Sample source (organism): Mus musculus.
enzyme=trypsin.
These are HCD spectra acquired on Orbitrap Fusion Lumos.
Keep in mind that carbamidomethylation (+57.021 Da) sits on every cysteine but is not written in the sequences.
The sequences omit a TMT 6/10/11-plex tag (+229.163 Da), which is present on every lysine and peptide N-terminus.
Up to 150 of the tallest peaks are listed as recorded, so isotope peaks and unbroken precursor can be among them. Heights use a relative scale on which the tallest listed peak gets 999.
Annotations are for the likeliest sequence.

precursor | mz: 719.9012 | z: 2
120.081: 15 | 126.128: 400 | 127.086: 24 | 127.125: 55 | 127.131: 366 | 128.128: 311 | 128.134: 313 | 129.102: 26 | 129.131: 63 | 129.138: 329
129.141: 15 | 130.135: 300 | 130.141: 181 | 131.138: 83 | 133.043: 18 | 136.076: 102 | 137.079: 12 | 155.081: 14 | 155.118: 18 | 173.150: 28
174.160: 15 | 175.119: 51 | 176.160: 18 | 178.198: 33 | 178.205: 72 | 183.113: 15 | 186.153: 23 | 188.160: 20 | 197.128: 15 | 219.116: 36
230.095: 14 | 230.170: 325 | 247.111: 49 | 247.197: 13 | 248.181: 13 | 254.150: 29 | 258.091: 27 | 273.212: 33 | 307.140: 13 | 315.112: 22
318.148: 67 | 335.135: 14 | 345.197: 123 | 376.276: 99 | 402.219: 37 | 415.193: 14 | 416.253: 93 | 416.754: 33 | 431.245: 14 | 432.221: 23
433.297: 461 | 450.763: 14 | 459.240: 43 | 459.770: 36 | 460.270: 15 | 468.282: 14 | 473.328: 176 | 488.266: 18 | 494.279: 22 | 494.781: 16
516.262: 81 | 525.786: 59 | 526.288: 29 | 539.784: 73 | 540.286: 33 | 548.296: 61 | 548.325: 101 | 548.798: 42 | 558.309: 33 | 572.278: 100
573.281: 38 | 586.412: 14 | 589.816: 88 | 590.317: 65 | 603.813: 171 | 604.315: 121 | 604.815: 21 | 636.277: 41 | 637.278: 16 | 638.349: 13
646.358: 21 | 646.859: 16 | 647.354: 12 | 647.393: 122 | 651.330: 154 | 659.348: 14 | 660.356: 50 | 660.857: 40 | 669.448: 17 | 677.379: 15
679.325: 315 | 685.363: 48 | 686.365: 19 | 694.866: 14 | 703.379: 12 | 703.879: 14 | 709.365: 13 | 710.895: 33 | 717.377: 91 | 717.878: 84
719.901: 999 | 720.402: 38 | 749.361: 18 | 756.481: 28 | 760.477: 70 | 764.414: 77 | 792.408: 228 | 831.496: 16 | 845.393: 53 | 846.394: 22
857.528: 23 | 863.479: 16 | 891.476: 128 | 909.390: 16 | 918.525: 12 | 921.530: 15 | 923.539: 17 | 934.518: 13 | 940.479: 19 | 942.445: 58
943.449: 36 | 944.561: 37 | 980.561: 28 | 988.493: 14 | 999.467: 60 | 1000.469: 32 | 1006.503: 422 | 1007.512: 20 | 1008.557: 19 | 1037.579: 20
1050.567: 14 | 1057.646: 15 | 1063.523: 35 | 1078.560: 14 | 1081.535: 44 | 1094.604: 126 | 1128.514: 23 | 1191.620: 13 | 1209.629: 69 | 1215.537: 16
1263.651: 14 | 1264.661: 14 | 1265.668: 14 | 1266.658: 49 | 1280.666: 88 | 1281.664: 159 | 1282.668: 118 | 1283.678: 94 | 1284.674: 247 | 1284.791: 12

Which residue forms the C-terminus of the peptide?
That is lysine (K).

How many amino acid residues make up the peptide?
10 residues in total.

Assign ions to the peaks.
376.28 y1, 433.30 y2, 548.33 y3, 647.39 y4, 760.48 y5, 923.54 y6, 980.56 y7, 1037.58 y8, 1094.60 y9, 345.20 b1, 402.22 b2, 459.24 b3, 516.26 b4, 679.33 b5, 792.41 b6, 891.48 b7, 1006.50 b8, 1063.52 b9, 988.49 b8-H2O, 431.25 a3, 488.27 a4, 651.33 a5, 764.41 a6, 863.48 a7, 710.90 precursor-H2O^2, 719.90 precursor^2, 335.14 internal GGGY, 136.08 immonium Y, 230.17 intact tag, 126.13 tag reporter, 127.13 tag reporter, 127.13 tag reporter, 128.13 tag reporter, 128.13 tag reporter, 129.13 tag reporter, 129.14 tag reporter, 129.14 tag reporter, 130.14 tag reporter, 130.14 tag reporter, 131.14 tag reporter, 137.08 immonium Y iso1, 720.40 precursor^2 iso1, 1007.51 b8 iso1

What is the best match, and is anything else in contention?
  DGGGYIVN[+0.9840]GK, 0.99

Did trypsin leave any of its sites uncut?
Missed sites: 0.

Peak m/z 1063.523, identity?
The signal at m/z 1063.523 is annotated b9: the first 9 residues (DGGGYIVNG), charge 1+.